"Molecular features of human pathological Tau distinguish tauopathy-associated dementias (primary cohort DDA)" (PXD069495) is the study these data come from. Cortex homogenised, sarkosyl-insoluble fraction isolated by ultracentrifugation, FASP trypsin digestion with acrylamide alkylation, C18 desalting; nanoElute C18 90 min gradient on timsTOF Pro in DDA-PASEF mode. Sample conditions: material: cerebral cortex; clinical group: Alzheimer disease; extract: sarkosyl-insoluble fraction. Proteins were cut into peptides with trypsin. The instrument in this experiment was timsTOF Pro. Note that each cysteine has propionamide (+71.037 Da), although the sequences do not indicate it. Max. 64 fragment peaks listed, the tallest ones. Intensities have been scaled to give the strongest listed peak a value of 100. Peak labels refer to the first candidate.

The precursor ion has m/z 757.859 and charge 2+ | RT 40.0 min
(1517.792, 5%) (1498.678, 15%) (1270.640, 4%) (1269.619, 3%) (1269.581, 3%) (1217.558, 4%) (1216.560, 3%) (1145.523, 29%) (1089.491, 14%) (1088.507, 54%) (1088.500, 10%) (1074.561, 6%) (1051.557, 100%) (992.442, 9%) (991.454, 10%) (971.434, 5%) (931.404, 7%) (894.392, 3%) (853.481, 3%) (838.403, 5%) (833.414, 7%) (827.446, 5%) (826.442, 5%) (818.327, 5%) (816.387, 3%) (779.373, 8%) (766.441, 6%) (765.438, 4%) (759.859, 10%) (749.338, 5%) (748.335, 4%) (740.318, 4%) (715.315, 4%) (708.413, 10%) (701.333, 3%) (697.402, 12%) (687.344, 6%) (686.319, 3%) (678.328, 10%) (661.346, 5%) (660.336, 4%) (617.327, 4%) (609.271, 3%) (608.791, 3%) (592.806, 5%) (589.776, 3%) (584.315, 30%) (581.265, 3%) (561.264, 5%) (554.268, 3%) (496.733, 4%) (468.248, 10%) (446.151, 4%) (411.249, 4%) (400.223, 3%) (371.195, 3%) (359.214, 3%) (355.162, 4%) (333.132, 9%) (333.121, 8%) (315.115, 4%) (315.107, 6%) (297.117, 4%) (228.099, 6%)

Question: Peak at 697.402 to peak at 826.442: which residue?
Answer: For a gap of 129.040, the match is glutamate (E), with residue mass 129.043.

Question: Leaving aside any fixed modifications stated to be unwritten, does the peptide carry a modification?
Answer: No, there is none to report.

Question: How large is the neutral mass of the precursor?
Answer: 1513.703 Da, which is the difference m/z − 1.00728 multiplied by 2.

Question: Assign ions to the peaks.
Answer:
584.32: y5
697.40: y6
826.44: y7
1051.56: y9
1269.62: y11
333.12: b3
818.33: b7
931.40: b8
315.12: b3-H2O
446.15: b4-H2O
749.34: precursor-NH3²⁺
355.16: PQE internal
371.20: QEL internal
468.25: PQEL internal

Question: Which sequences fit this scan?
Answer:
  ACSMPQELPQSPR [0.99]

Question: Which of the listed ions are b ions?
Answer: b3, b7 and b8.